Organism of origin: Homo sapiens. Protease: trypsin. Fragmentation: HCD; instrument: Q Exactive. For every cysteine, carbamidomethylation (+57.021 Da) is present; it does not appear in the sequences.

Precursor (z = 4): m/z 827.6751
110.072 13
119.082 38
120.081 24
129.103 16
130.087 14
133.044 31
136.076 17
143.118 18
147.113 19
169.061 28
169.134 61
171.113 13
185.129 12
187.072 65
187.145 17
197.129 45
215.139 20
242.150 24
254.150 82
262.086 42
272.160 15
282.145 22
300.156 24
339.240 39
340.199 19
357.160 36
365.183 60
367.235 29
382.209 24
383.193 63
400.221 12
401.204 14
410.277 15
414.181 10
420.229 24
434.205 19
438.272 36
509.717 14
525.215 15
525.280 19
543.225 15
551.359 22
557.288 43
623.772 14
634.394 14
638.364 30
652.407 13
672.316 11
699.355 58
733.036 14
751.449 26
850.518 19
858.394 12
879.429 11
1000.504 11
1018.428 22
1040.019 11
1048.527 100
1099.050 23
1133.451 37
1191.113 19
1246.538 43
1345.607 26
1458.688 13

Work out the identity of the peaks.
y16(2+): 1048.53
internal PVG: 254.15
b2: 187.07
b4-H2O: 383.19
internal PV-CO: 169.13
y16(3+): 699.36
internal PV: 197.13
y9: 1246.54
y4: 557.29
internal TC: 262.09
y8: 1133.45
internal CPV: 357.16
internal PVGIA: 438.27
C(cam) immonium: 133.04
internal PK(+114.04)GQL: 638.36
internal PVGI: 367.24
b2-H2O: 169.06
y10: 1345.61
internal PK(+114.04)GQLL: 751.45
b3: 300.16
internal QL: 242.15
y3: 420.23
y17(2+): 1099.05
b3-H2O: 282.15
y7: 1018.43
internal PVGIAL: 551.36
internal LT: 215.14
internal PK(+114.04): 340.20
internal PK(+114.04)GQ: 525.28
y1: 147.11
y19(2+): 1191.11
internal GL-CO: 143.12
internal LT-CO: 187.15
y1-H2O: 129.10
a3: 272.16
b5-H2O: 543.23
y7(2+): 509.72
b4: 401.20
y1-NH3: 130.09
y9(2+): 623.77
y17(3+): 733.04
H immonium: 110.07
internal GL: 171.11
y11: 1458.69
y6: 858.39
internal IA: 185.13
y5: 672.32
y16-NH3(2+): 1040.02
internal CPVG: 414.18

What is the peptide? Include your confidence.
EGLTCPVGIALTPK(+114.04)GQLLVLDCWDHCIK
Confidence: 99%